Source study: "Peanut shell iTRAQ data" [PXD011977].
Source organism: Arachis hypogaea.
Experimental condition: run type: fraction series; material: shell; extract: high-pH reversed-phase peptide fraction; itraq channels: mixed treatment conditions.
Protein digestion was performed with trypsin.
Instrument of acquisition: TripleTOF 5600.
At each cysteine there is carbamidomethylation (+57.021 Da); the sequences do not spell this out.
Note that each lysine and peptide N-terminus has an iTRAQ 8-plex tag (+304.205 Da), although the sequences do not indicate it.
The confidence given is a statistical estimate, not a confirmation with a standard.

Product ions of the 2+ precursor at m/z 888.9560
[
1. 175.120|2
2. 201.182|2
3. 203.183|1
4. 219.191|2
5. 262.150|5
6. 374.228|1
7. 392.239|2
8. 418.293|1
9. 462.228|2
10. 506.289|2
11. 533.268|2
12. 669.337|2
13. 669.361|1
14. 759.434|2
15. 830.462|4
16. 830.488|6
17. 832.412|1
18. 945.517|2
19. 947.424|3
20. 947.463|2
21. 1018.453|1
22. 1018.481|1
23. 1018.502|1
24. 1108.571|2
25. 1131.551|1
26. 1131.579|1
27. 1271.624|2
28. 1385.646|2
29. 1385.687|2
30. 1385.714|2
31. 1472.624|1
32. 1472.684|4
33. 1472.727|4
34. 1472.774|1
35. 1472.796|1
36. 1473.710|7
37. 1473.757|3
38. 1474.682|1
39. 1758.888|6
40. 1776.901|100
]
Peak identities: 175.120 (y(1) +R), 262.150 (y(2) +S), 462.228 (y(4) +AE), 533.268 (y(5) +A), 759.434 (y(7) +LL), 830.462 (y(8) +A), 945.517 (y(9) +D), 1108.571 (y(10) +Y), 1271.624 (y(11) +Y), 1385.687 (y(12) +N), 392.239 (b(1) +S), 506.289 (b(2) +N), 669.361 (b(3) +Y), 832.412 (b(4) +Y), 947.424 (b(5) +D), 1018.481 (b(6) +A), 1131.551 (b(7) +L), 1776.901 (parent)
Best match: SNYYDALLAAESR
Probability: 99%
Other possibilities: none close
Modifications: only the fixed ones
Elemental formula: C71[13C]7H121N20[15N]O26
Monoisotopic mass: 1775.8997 Da
Error: -1.3 ppm
Explained intensity: 71%
Bond coverage: 11 of 12
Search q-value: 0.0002
Order not shown by the fragments: A10-E11